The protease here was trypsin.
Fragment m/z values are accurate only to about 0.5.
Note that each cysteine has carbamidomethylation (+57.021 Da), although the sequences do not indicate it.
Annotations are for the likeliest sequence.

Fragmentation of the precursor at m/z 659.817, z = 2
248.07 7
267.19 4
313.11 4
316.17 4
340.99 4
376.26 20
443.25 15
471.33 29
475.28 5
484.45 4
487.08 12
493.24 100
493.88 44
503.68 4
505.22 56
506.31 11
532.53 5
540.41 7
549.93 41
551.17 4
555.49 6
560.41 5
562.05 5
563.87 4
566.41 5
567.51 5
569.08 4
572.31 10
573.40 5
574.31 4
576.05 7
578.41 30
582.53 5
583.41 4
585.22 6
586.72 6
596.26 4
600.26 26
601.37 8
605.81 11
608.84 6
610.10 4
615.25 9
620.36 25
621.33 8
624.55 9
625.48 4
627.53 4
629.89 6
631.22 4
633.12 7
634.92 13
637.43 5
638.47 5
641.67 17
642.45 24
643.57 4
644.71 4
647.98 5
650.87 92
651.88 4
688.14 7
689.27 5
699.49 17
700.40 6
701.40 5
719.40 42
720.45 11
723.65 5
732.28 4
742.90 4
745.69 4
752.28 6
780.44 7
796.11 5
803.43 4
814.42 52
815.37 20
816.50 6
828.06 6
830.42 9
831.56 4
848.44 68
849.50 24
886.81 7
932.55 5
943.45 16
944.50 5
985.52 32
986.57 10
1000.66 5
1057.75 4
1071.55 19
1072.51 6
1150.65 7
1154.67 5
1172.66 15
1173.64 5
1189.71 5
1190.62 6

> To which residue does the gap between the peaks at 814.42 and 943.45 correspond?
Observed 129.03, residue mass 129.04, matched to glutamate (E).

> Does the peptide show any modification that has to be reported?
No, none.

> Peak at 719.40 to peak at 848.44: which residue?
A gap of 129.04 fits glutamate (E), residue mass 129.04.

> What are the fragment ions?
376.26 -> y4, 505.22 -> y5 +E, 620.36 -> y6 +D, 719.40 -> y7 +V, 848.44 -> y8 +E, 985.52 -> y9 +H, 493.24 -> y9^2+, 549.93 -> y10^2+ +L, 578.41 -> y11^2+ +G, 471.33 -> b4, 600.26 -> b5 +E, 699.49 -> b6 +V, 814.42 -> b7 +D, 943.45 -> b8 +E, 1071.55 -> b10 +GA, 1172.66 -> b11 +T, 830.42 -> y8-H2O, 316.17 -> b3-H2O, 443.25 -> a4, 572.31 -> a5, 650.87 -> parent-H2O^2+, 506.31 -> y5 13C, 601.37 -> b5 13C, 621.33 -> y6 13C, 700.40 -> b6 13C, 720.45 -> y7 13C, 815.37 -> b7 13C, 831.56 -> y8-H2O 13C, 849.50 -> y8 13C, 944.50 -> b8 13C, 986.57 -> y9 13C, 1072.51 -> b10 13C, 1173.64 -> b11 13C

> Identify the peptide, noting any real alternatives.
YGLHEVDEGATK (0.99)

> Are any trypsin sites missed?
The peptide contains none.

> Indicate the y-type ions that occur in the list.
y4, y5, y6, y7, y8, y9, y10 and y11.

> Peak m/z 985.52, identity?
m/z 985.52 corresponds to y9, i.e. the last 9 residues (HEVDEGATK), charge 1+.